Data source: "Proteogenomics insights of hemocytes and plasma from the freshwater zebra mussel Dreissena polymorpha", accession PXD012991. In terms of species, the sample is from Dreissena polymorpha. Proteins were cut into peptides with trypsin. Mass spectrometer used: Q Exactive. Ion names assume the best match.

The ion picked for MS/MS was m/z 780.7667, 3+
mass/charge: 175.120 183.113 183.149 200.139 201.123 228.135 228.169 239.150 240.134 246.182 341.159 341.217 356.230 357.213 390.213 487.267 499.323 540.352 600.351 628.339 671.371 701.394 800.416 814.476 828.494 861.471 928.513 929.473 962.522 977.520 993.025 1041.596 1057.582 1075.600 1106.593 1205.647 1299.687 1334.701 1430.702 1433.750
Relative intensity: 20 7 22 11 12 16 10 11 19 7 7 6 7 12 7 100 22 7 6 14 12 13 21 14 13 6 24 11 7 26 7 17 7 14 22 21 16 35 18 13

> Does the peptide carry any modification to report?
Negative.

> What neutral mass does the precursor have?
Subtract 1.00728 from the m/z and multiply the result by 3: 2339.278 Da.

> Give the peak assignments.
m/z 246.182: y2 +VK
m/z 499.323: y5 +GPV
m/z 671.371: y7 +GD
m/z 800.416: y8 +E
m/z 928.513: y9 +K
m/z 1430.702: y13
m/z 993.025: y19²⁺
m/z 1106.593: y21²⁺ +QV
m/z 356.230: b3 +KQV
m/z 540.352: b5 +LA
m/z 1041.596: b10
m/z 1299.687: b12 +EE
m/z 228.169: y2-H2O
m/z 239.150: b2-H2O
m/z 240.134: b2-NH3
m/z 341.217: int QVL

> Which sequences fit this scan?
KQVLALGTVMEEIKEGDGPVVK
Certainty: almost certain

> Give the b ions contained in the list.
b3, b5, b10 and b12.

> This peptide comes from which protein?
peptidylprolyl isomerase (DPMN_113710, A0A9D4KHZ7), residues 385 to 406.

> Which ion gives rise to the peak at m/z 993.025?
At m/z 993.025: y19²⁺, corresponding to the last 19 residues (LALGTVMEEIKEGDGPVVK), charge 2+.

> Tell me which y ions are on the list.
y2, y5, y7, y8, y9, y13, y19 and y21.